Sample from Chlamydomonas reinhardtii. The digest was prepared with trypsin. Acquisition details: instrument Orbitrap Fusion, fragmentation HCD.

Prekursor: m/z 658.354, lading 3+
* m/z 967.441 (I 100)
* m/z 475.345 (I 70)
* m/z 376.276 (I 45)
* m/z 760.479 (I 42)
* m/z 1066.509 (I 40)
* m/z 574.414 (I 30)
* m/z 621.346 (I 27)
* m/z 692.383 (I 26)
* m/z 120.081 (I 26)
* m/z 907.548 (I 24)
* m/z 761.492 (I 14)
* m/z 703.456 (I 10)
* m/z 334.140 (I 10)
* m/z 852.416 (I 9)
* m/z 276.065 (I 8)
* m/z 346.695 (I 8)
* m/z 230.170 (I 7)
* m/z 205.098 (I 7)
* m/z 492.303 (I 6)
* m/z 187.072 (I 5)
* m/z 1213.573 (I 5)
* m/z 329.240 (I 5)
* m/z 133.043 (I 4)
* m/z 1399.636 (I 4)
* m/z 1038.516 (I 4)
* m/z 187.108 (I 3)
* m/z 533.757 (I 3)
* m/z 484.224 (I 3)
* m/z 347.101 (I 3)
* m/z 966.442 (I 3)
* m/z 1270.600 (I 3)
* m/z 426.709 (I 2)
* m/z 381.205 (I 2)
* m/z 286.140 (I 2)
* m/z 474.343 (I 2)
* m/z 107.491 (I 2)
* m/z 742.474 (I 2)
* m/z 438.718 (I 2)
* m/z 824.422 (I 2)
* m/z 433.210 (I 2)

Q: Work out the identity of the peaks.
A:
| m/z | ion |
|---|---|
| 120.081 | immonium F |
| 133.043 | immonium C(cam) |
| 187.072 | internal GE |
| 205.098 | internal FG |
| 230.170 | whole tag |
| 276.065 | internal C[Carbamidomethyl]D |
| 286.140 | internal GEV |
| 329.240 | b1 |
| 334.140 | internal FGE |
| 347.101 | internal AC[Carbamidomethyl]D |
| 376.276 | y1 |
| 433.210 | internal VFGE |
| 475.345 | y2 |
| 492.303 | b2 |
| 574.414 | y3 |
| 621.346 | b3 |
| 692.383 | b4 |
| 703.456 | y4 |
| 742.474 | y5-H2O |
| 760.479 | y5 |
| 824.422 | a5 |
| 852.416 | b5 |
| 907.548 | y6 |
| 967.441 | b6 |
| 1038.516 | a7 |
| 1066.509 | b7 |
| 1213.573 | b8 |
| 1270.600 | b9 |
| 1399.636 | b10 |

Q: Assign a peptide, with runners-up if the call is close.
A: [TMT6plex]-VYEAC[Carbamidomethyl]DVFGEVVK[TMT6plex] (prob. 99%)

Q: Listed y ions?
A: y1, y2, y3, y4, y5 and y6.